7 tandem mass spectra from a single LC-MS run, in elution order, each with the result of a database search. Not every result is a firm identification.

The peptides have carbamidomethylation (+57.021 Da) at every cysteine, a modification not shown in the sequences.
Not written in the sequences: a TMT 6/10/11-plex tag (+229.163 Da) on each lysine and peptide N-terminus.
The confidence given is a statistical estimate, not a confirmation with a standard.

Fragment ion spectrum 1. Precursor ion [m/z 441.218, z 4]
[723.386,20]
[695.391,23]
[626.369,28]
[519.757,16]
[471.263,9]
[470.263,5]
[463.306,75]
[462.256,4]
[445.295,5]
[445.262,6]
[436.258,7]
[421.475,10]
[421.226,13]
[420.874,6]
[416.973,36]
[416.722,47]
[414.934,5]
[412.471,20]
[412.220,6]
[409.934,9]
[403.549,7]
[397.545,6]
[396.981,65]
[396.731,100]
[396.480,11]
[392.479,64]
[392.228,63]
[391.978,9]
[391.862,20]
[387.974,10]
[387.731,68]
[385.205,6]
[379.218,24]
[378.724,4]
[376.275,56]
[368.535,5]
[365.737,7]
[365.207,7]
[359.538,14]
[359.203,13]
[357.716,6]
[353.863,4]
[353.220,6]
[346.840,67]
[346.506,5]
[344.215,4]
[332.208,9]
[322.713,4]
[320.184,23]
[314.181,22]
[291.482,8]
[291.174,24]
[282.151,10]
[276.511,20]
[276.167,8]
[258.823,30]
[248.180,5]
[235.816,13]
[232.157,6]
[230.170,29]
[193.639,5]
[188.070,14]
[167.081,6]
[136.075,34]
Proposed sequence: RYRS(+79.97)PS(+79.97)YSK
Match confidence: 0.99
Molecular formula: C66[13C]8H120N18[15N]2O25P2; Explained intensity: 37%; Bond coverage: 6 of 8; From protein: Serine and arginine rich splicing factor 7a isoform X1 (srsf7a, Q6P0K2); Residues: 157-165
Fragment assignments: 376.275 is y1; 463.306 is y2; 232.157 is y2²⁺; 626.369 is y3; 193.639 is b1²⁺; 353.220 is b3²⁺; 235.816 is b3³⁺; 291.482 is b4³⁺; 445.295 is y2-H2O; 695.391 is y4-H3PO4; 344.215 is b3-H2O²⁺; 387.731 is b4-H3PO4²⁺; 436.258 is b5-H3PO4²⁺; 519.757 is b6-H3PO4²⁺; 416.722 is p-H3PO4⁴⁺; 136.075 is immonium Y; 230.170 is cleaved tag; 416.973 is p-H3PO4⁴⁺ 13C

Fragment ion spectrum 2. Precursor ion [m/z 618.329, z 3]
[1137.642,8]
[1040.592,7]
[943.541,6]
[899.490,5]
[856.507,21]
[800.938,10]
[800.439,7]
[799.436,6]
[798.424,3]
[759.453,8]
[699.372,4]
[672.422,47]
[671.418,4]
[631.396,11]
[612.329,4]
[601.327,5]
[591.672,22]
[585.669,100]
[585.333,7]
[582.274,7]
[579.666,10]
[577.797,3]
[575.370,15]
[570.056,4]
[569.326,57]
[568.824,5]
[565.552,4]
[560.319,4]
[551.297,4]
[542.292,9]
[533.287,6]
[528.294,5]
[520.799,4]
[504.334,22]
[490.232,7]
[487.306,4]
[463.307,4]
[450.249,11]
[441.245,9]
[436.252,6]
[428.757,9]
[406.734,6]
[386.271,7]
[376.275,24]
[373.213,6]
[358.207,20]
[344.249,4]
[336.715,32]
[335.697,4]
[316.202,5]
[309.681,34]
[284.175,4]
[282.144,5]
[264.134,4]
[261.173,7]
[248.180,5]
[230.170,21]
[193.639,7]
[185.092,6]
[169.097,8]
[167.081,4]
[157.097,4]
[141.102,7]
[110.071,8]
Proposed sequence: RYS(+79.97)PPSPSPAQK
Match confidence: 0.99
Molecular formula: C74[13C]8H132N19[15N]2O25P; Explained intensity: 75%; Bond coverage: 10 of 11; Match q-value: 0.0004; From protein: Serine/arginine repetitive matrix protein 1 (srrm1, E7F1X7); Residues: 544-555
Fragment assignments: 376.275 is y1; 504.334 is y2; 575.370 is y3; 672.422 is y4; 336.715 is y4²⁺; 759.453 is y5; 856.507 is y6; 428.757 is y6²⁺; 943.541 is y7; 1040.592 is y8; 520.799 is y8²⁺; 1137.642 is y9; 569.326 is y9²⁺; 386.271 is b1; 193.639 is b1²⁺; 487.306 is y2-NH3; 560.319 is y9-H2O²⁺; 309.681 is b3-H3PO4²⁺; 358.207 is b4-H3PO4²⁺; 406.734 is b5-H3PO4²⁺; 899.490 is b6-H3PO4; 450.249 is b6-H3PO4²⁺; 490.232 is b6-H2O²⁺; 542.292 is b8-H3PO4²⁺; 582.274 is b8-H2O²⁺; 585.669 is p-H3PO4³⁺; 612.329 is p-H2O³⁺; 141.102 is int PA-CO; 157.097 is int PS-CO; 167.081 is int PS-H2O; 169.097 is int PA; 185.092 is int PS; 264.134 is int PPS-H2O; 282.144 is int PPS; 230.170 is cleaved tag

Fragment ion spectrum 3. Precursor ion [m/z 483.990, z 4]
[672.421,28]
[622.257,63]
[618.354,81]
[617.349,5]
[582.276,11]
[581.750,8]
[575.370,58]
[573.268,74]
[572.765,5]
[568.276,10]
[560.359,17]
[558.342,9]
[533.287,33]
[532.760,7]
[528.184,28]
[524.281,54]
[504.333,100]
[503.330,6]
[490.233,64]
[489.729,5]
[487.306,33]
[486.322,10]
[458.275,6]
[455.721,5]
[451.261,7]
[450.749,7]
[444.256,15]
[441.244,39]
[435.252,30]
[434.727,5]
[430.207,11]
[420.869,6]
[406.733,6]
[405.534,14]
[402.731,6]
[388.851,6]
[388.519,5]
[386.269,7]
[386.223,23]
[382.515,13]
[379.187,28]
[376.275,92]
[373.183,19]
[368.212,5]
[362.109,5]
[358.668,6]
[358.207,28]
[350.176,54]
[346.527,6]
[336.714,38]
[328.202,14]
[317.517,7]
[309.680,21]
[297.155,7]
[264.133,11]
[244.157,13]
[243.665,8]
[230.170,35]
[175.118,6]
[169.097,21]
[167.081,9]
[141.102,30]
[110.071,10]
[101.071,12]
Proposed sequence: RYS(+79.97)PPS(+79.97)PSPAQK
Match confidence: 0.98
Molecular formula: C74[13C]8H133N19[15N]2O28P2; Explained intensity: 57%; Bond coverage: 7 of 11; From protein: Serine/arginine repetitive matrix protein 1 (srrm1, E7F1X7); Residues: 544-555
Fragment assignments: 376.275 is y1; 504.333 is y2; 575.370 is y3; 672.421 is y4; 336.714 is y4²⁺; 386.269 is b1; 358.668 is b3²⁺; 455.721 is b5²⁺; 486.322 is y2-H2O; 487.306 is y2-NH3; 244.157 is y2-NH3²⁺; 558.342 is y3-NH3; 328.202 is y4-NH3²⁺; 618.354 is b3-H3PO4; 309.680 is b3-H3PO4²⁺; 358.207 is b4-H3PO4²⁺; 406.733 is b5-H3PO4²⁺; 490.233 is b6-H3PO4²⁺; 582.276 is b8-H3PO4²⁺; 622.257 is b8-H2O²⁺; 141.102 is int PA-CO; 169.097 is int PA; 297.155 is int PAQ; 362.109 is int S(+79.97)PP; 101.071 is immonium Q; 230.170 is cleaved tag

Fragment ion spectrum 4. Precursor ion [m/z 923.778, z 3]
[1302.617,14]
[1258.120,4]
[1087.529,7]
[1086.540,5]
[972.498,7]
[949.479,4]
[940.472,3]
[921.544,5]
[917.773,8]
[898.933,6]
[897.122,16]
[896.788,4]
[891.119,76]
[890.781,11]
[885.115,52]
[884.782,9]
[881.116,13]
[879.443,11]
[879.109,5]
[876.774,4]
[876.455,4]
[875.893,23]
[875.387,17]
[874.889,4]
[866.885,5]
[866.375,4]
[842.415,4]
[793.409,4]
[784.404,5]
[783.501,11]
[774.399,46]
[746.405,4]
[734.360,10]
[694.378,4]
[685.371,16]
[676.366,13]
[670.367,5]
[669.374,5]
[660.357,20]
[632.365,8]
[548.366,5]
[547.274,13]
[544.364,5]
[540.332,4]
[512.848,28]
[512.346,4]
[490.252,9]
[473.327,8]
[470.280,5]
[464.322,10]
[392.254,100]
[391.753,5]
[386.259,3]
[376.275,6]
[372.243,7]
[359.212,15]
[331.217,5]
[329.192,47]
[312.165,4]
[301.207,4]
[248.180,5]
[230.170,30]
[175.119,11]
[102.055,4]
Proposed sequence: EMGINPTNTDSNTQSS(+79.97)PKPGR
Match confidence: 0.85
Alternative assignments: EMGINPTNTDSNTQS(+79.97)SPKPGR [0.10]
Positional isomers that this scan does not fully resolve.
Molecular formula: C105[13C]8H188N31[15N]2O43PS; Explained intensity: 58%; Bond coverage: 11 of 20; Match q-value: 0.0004; From protein: Drebrin-like b (dbnlb, F1QIB3); Residues: 298-318
Fragment assignments under the best match: 175.119 is y1; 329.192 is y3; 783.501 is y5; 392.254 is y5²⁺; 734.360 is y11²⁺; 359.212 is b1; 490.252 is b2; 547.274 is b3; 660.357 is b4; 774.399 is b5; 972.498 is b7; 1086.540 is b8; 1302.617 is b10; 312.165 is y3-NH3; 470.280 is y7-H3PO4²⁺; 685.371 is y11-H3PO4²⁺; 793.409 is y13-H3PO4²⁺; 949.479 is y16-H3PO4²⁺; 331.217 is a1; 632.365 is a4; 746.405 is a5; 891.119 is p-H3PO4³⁺; 917.773 is p-H2O³⁺; 102.055 is immonium E; 230.170 is cleaved tag

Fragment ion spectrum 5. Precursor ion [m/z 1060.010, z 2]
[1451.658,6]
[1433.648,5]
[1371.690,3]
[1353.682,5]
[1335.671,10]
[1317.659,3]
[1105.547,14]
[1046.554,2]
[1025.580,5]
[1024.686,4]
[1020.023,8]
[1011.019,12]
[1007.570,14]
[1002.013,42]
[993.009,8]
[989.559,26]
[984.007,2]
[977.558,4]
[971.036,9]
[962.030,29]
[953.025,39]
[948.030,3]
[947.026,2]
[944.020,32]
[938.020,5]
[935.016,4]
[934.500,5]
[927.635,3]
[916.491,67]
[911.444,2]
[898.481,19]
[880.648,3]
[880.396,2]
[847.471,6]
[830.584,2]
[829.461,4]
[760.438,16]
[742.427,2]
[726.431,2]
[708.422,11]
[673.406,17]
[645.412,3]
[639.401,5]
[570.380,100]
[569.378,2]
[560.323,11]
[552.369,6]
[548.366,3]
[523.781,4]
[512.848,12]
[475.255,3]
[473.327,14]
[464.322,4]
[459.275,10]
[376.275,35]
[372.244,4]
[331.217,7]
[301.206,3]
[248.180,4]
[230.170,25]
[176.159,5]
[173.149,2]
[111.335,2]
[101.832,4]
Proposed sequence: TQTLSSS(+79.97)PPSSS(+79.97)PPK
Match confidence: 0.95
Molecular formula: C79[13C]8H147N19[15N]2O35P2; Explained intensity: 52%; Bond coverage: 11 of 14; From protein: Constitutive coactivator of PPAR-gamma-like protein 2 (fam120c, E9QJ40); Residues: 953-967
Fragment assignments: 376.275 is y1; 473.327 is y2; 570.380 is y3; 911.444 is y6; 1105.547 is y8; 331.217 is b1; 459.275 is b2; 560.323 is b3; 673.406 is b4; 760.438 is b5; 847.471 is b6; 552.369 is y3-H2O; 639.401 is y4-H3PO4; 726.431 is y5-H3PO4; 1007.570 is y8-H3PO4; 742.427 is b5-H2O; 829.461 is b6-H2O; 916.491 is b7-H3PO4; 1451.658 is b12-H3PO4; 645.412 is a4; 1011.019 is p-H3PO4²⁺; 230.170 is cleaved tag

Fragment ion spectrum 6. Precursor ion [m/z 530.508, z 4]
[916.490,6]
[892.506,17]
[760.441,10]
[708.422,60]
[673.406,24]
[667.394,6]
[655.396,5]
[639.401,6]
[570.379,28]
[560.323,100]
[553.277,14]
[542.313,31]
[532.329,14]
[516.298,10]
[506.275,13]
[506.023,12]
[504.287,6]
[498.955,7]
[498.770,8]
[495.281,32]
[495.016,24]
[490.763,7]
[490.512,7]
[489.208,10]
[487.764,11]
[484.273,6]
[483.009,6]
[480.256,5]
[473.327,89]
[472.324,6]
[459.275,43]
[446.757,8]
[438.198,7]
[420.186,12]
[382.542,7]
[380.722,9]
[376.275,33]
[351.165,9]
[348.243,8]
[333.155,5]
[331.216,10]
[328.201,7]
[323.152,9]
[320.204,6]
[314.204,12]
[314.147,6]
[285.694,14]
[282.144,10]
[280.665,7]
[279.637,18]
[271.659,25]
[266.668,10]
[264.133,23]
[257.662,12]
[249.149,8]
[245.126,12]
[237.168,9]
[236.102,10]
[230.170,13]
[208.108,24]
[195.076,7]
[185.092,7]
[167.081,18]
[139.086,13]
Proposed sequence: TQTLSSS(+79.97)PPSSS(+79.97)PPK
Match confidence: 0.75
Alternative assignments: TQTLSS(+79.97)SPPSSS(+79.97)PPK [0.15]
Positional isomers that this scan does not fully resolve.
From protein: Constitutive coactivator of PPAR-gamma-like protein 2 (fam120c, E9QJ40); Residues: 953-967
Fragment assignments under the best match: 376.275 is y1; 473.327 is y2; 237.168 is y2²⁺; 570.379 is y3; 285.694 is y3²⁺; 553.277 is y8²⁺; 331.216 is b1; 459.275 is b2; 560.323 is b3; 673.406 is b4; 760.441 is b5; 639.401 is y4-H3PO4; 320.204 is y4-H3PO4²⁺; 504.287 is y8-H3PO4²⁺; 542.313 is b3-H2O; 655.396 is b4-H2O; 916.490 is b7-H3PO4; 532.329 is a3; 167.081 is int PS-H2O; 185.092 is int PS; 264.133 is int PPS-H2O; 282.144 is int PPS; 230.170 is cleaved tag

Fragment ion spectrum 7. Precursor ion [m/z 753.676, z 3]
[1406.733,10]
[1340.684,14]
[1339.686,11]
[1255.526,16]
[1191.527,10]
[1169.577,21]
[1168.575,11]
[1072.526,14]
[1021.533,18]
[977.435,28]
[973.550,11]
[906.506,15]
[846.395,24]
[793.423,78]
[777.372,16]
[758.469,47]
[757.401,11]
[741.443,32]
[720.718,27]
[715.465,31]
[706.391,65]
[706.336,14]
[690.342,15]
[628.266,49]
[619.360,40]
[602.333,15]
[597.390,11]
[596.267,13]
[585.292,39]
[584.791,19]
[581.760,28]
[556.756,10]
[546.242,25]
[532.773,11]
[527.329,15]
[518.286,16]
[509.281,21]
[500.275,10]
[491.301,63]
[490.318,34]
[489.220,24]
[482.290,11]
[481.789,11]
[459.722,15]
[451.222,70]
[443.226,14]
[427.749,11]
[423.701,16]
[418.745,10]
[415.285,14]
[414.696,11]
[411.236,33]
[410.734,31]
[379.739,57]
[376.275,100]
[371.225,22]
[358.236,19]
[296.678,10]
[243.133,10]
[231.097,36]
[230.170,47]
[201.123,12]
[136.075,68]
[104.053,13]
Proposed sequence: NNM(+15.99)TAS(+79.97)MYDLSSQDK
Match confidence: 0.99
Molecular formula: C84[13C]8H150N21[15N]2O36PS2; Explained intensity: 38%; Bond coverage: 9 of 14; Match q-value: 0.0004; From protein: Uncharacterized protein rab11fip1b isoform X1 (rab11fip1b, A0A8M2BBC4); Residues: 144-158
Fragment assignments: 376.275 is y1; 491.301 is y2; 619.360 is y3; 706.391 is y4; 793.423 is y5; 906.506 is y6; 1021.533 is y7; 706.336 is b4; 777.372 is b5; 602.333 is y3-NH3; 846.395 is b6-H3PO4; 977.435 is b7-H3PO4; 1255.526 is b9-H3PO4; 104.053 is immonium M; 136.075 is immonium Y; 230.170 is cleaved tag

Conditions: The biological source of the sample is Danio rerio. The protease used was trypsin. Precursors were fragmented using HCD; instrument: Q Exactive Plus.